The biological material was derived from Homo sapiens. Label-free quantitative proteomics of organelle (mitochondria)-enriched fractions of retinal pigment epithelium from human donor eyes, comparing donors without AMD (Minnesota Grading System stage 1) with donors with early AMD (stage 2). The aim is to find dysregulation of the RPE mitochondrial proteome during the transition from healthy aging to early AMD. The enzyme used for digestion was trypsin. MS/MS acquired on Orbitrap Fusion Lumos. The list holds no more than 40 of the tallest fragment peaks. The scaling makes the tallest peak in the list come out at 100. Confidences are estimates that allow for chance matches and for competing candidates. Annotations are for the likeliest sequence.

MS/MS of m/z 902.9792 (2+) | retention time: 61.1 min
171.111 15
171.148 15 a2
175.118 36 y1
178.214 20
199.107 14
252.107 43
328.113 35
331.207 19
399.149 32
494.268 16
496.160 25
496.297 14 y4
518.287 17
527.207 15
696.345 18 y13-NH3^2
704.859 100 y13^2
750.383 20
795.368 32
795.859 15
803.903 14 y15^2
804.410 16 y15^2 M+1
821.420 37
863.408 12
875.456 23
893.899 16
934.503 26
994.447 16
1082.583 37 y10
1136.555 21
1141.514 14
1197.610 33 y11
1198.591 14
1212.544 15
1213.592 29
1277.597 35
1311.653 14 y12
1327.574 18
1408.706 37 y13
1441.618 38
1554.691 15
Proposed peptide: VVPTPNN(+0.98)GSTELVALHR
Assignment confidence: 0.90
Molecular formula: C78H129N23O26 | Calculated monoisotopic mass: 1803.9479 Da | Precursor mass error: -2.3 ppm | Cleavages seen: 7 of 16 | From protein: Endoplasmic reticulum transmembrane helix translocase (ATP13A1, Q9HD20) | Position in protein: 144-160 | Measured neutral mass: 1803.944 Da | Stretches of unproven order: P3-T4, G8-V13, A14-H16